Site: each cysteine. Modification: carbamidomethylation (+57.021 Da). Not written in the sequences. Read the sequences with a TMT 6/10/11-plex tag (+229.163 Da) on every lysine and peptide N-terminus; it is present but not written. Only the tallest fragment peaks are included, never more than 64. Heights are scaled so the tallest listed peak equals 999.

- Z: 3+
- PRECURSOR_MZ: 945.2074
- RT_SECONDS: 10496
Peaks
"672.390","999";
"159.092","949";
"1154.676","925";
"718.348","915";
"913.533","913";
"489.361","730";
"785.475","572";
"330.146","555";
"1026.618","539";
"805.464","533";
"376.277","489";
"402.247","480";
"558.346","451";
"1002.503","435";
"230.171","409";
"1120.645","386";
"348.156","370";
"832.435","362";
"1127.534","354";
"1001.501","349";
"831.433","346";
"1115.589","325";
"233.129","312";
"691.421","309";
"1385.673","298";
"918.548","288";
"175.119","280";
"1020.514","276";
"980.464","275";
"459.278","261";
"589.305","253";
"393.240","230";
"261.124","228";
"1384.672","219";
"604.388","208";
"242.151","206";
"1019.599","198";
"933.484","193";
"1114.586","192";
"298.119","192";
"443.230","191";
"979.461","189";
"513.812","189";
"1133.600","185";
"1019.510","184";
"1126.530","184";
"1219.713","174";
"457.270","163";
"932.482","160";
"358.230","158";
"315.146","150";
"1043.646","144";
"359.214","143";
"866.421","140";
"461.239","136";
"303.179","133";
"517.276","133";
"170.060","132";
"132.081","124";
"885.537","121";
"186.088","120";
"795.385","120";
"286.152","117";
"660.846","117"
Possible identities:
1. QTVNLQLQPYSLVTTLNSDLK (0.99)
Molecular formula: C121[13C]8H215N29[15N]2O39
Theoretical neutral mass: 2832.6003 Da
Precursor error: +0.0 ppm
Intensity explained: 48%
Measured neutral mass: 2832.600 Da
Residues the ladder does not order: P9-L12
Annotation:
b4 672.390
b8 1154.676
b6 913.533
y2 489.361
b5 785.475
internal-PYS-H2O 330.146
b7 1026.618
y5 805.464
y1 376.277
b3 558.346
intact tag 230.171
y8 1120.645
internal-PYS 348.156
y4 691.421
y6 918.548
b2 459.278
y3 604.388
y7 1019.599
y9 1219.713
b1 358.230
internal-PYSL 461.239
a6 885.537
Probable co-eluting peptide: ETEEITSLWQGSLFNANYDVQR, 3+, precursor 943.80. Ions: y1 175.119, y2 303.179, y3 402.247, y4 517.276, b3 589.305, b4 718.348, b5 831.433, b6 932.482, y8 979.461, b7 1019.510, y9 1126.530

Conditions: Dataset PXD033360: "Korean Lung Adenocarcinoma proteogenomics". The sample was sourced from Homo sapiens. Sample details: material: lung tissue; clinical group: never-smoker lung adenocarcinoma without EGFR or ALK alteration; extract: tryptic peptides, high-pH reversed-phase fraction, global proteome; fraction: 14. Protein digestion was performed with trypsin. Instrument: Q Exactive, HCD.